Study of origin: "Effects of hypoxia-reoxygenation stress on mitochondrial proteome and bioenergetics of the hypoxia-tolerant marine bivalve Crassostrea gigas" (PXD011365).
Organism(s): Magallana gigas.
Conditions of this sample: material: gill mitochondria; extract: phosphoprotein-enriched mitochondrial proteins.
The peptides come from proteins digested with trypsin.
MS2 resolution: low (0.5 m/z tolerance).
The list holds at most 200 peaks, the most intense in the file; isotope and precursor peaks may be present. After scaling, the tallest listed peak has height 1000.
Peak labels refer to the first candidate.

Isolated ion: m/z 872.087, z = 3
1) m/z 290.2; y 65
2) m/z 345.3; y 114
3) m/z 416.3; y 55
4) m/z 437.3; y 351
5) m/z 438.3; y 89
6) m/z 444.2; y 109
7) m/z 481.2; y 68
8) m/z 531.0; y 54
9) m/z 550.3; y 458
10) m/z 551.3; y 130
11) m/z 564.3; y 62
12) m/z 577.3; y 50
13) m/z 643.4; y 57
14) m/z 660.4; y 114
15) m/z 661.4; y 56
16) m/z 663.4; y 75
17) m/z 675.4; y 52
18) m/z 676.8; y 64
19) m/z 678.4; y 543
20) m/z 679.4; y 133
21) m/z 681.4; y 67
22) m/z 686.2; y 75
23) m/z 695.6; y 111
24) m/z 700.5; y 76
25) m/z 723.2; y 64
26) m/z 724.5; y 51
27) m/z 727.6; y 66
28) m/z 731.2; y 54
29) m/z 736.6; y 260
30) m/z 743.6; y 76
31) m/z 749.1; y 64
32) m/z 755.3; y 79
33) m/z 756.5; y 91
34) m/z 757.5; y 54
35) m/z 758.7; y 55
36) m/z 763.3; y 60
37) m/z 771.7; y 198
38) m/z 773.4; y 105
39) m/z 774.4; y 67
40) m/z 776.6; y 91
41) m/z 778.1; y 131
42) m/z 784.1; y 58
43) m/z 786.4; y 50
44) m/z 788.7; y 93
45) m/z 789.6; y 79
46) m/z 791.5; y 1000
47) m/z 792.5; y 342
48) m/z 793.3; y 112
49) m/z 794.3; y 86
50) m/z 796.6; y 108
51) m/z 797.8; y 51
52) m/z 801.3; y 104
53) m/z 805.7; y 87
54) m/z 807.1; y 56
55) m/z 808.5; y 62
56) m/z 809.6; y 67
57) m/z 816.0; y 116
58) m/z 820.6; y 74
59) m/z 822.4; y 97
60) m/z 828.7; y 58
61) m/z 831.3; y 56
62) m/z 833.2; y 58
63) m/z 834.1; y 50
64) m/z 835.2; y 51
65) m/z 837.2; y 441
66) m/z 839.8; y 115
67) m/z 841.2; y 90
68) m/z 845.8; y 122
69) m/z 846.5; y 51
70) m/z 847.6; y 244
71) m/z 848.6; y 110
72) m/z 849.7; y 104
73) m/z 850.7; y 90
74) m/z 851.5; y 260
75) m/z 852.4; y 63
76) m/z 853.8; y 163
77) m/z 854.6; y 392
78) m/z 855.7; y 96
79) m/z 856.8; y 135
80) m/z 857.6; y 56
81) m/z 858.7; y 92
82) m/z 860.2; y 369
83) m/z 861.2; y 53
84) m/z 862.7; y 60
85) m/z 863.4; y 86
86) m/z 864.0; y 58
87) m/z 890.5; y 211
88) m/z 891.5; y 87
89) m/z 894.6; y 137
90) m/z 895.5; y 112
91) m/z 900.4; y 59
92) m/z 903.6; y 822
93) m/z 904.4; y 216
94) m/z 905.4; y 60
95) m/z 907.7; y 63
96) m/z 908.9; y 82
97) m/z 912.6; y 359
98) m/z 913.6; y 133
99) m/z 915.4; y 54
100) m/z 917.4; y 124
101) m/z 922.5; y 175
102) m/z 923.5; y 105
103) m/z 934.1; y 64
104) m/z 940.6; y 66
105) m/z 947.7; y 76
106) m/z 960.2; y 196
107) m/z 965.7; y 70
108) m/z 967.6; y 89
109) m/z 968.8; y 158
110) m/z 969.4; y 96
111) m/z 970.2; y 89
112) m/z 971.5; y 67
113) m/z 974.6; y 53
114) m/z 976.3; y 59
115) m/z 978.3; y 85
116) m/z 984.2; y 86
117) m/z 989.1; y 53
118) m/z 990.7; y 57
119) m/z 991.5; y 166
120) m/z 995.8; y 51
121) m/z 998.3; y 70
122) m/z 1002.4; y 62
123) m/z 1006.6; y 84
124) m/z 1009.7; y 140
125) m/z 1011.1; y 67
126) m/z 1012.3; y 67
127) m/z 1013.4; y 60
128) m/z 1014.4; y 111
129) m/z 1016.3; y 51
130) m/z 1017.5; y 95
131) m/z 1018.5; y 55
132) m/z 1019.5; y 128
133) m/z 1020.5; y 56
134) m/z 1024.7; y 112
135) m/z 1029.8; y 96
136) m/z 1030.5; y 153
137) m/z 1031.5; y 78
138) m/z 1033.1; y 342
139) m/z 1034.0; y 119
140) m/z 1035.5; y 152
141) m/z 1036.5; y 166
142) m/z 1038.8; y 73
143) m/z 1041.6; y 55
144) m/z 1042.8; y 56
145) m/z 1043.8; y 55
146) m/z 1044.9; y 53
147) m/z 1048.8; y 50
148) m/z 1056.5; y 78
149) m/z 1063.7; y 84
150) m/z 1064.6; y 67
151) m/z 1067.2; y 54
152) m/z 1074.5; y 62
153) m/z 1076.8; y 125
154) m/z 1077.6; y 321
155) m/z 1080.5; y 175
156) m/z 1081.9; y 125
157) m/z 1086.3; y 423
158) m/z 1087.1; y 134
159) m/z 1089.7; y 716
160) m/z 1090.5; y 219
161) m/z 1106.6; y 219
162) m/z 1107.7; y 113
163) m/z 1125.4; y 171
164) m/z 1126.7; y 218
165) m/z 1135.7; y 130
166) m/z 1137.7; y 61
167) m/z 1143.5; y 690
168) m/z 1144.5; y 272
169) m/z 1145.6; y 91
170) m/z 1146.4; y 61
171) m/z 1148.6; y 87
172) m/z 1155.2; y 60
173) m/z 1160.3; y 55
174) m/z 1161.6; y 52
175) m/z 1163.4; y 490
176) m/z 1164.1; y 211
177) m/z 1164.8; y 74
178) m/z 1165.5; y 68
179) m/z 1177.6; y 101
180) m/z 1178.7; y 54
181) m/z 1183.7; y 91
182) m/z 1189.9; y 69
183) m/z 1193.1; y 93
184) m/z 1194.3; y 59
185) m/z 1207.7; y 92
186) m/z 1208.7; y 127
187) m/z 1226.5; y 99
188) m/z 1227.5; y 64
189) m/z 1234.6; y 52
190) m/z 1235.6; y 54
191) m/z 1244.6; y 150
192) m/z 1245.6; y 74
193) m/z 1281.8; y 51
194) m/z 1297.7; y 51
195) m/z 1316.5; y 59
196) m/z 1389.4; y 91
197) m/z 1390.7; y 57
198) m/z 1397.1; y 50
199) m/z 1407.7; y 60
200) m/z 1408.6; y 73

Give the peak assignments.
mz,ion
290.2,y(2)
437.3,y(3)
438.3,y(3) M+1
444.2,b(4)
550.3,y(4)
551.3,y(4) M+1
678.4,y(5)
679.4,y(5) M+1
736.6,y(12) 2+
791.5,y(6)
792.5,y(6) M+1
890.5,y(7)
891.5,y(7) M+1
903.6,b(16)-H2O 2+
912.6,b(16) 2+
917.4,b(8)
978.3,y(16) 2+
991.5,y(8)
1030.5,b(9)
1031.5,b(9) M+1
1033.1,b(18) 2+
1086.3,y(18) 2+
1089.7,b(19) 2+
1106.6,y(9)
1107.7,y(9) M+1
1135.7,y(19) 2+
1143.5,b(10)
1144.5,b(10) M+1
1163.4,b(20) 2+
1193.1,y(20) 2+
1207.7,y(10)
1226.5,b(11)-H2O
1244.6,b(11)
1245.6,b(11) M+1
1407.7,b(12)

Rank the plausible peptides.
DNDVSEEQLITYTDTVLQLFDR
Chance of being right: 0.99
Next best: -

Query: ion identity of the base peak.
m/z 791.5 represents y(6), namely the last 6 residues (LQLFDR), charge 1+.

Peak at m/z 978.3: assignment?
m/z 978.3 is labelled y(16) 2+, which refers to the last 16 residues (EQLITYTDTVLQLFDR), charge 2+.

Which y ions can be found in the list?
y2, y3, y4, y5, y6, y7, y8, y9, y10, y12, y16, y18, y19 and y20.